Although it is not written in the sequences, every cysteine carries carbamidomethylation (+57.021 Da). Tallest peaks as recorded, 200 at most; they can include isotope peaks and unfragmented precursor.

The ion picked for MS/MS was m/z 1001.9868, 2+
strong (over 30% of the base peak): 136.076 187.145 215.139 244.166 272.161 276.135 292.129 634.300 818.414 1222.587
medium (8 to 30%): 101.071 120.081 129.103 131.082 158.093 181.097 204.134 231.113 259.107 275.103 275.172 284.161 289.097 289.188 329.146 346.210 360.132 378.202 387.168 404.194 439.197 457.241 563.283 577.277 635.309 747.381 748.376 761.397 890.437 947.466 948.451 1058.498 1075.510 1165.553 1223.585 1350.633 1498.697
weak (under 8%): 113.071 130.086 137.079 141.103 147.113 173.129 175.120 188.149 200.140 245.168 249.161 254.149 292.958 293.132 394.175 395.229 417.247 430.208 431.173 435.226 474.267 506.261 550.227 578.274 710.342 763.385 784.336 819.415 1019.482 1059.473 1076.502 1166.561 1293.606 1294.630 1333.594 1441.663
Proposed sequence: no confident match

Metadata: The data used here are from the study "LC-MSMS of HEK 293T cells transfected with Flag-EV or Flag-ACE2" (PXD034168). The sample was sourced from Homo sapiens. Conditions of this sample: strain: HEK293T; material: cell lysate; genotype: Flag-ACE2 overexpression; treatment: bait: Flag-ACE2; extract: anti-FLAG M2 immunoprecipitation, whole gel lane. Peptides were generated by digestion with trypsin. The spectra come from Q Exactive HF, and fragmentation was by HCD.